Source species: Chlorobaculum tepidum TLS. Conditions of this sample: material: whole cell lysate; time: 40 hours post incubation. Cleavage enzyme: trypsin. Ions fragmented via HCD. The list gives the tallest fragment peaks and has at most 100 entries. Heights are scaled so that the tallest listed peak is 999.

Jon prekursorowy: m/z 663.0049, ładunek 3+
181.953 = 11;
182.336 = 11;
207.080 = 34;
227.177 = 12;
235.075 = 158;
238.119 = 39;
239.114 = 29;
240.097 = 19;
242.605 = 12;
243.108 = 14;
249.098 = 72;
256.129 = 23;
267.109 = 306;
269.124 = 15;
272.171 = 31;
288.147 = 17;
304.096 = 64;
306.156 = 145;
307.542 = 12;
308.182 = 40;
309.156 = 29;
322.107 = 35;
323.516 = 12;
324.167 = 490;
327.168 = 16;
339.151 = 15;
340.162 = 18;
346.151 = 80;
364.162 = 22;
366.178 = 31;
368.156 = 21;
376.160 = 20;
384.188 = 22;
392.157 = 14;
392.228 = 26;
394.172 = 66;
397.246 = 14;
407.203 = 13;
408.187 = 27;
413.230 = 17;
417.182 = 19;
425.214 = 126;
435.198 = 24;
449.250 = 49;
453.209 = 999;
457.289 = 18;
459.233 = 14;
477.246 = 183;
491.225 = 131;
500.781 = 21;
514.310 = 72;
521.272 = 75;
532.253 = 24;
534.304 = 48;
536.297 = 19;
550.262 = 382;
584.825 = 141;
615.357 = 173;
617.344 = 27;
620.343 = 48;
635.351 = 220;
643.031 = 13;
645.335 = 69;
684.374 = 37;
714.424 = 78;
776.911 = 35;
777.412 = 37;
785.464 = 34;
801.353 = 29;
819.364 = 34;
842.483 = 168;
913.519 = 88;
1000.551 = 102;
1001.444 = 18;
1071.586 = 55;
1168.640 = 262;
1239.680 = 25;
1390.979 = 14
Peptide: M[Oxidation]SSLGQGAAPASAGAVTGGKPR
Est. probability: 99%
Next best: none close
Modifications: oxidation on M1; Chemical formula: C81H139N27O29S; Calculated mass: 1985.9953 Da; Precursor error: -1.2 ppm; Explained intensity: 33%; Bond coverage: 16 of 21; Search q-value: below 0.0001; Neutral mass: 1985.993 Da
Annotation:
272.171 → y(2)
457.289 → y(4)
514.310 → y(5)
615.357 → y(6)
308.182 → y(6) 2+
714.424 → y(7)
785.464 → y(8)
842.483 → y(9)
913.519 → y(10)
1000.551 → y(11)
500.781 → y(11) 2+
1071.586 → y(12)
536.297 → y(12) 2+
1168.640 → y(13)
584.825 → y(13) 2+
1239.680 → y(14)
620.343 → y(14) 2+
684.374 → y(16) 2+
776.911 → y(18) 2+
235.075 → b(2)
322.107 → b(3)
819.364 → b(9)
413.230 → y(9)-NH3 2+
304.096 → b(3)-H2O
417.182 → b(4)-H2O
801.353 → b(9)-H2O
207.080 → a(2)
238.119 → int. PAS-H2O
243.108 → int. GQG
256.129 → int. PAS
327.168 → int. APAS
384.188 → int. PASAG
777.412 → y(18) 2+ iso1